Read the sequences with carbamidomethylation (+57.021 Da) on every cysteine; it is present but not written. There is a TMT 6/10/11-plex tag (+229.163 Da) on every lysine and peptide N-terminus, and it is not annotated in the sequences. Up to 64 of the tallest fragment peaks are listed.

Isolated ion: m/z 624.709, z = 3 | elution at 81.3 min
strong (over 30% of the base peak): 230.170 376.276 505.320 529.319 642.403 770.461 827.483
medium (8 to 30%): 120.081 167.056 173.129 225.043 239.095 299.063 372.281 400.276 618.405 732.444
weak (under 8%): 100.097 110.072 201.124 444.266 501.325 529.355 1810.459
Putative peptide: GIEIQGISLNLEK (0.99)
Bonds covered: 9 of 12
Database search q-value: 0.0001
Protein: Dihydrolipoyl dehydrogenase (dldh, Q803L1)
Position in protein: 109-121
Species: Danio rerio
Precursor neutral mass: 1871.105 Da
Ion assignments: 173.129 int IS-CO, 201.124 int IS, 230.170 whole tag, 372.281 a2, 376.276 y1, 400.276 b2, 501.325 a3, 505.320 y2, 529.319 b3, 618.405 y3, 642.403 b4, 732.444 y4, 770.461 b5, 827.483 b6

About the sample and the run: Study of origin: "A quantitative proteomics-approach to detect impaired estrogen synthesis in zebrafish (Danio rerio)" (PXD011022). Taxonomy: Danio rerio. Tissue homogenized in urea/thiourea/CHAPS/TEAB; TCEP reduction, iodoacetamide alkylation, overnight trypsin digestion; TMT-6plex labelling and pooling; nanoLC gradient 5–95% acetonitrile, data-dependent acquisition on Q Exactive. Sample details: material: liver; time: 21 days exposure. Proteolysis: trypsin. Instrument | Q Exactive.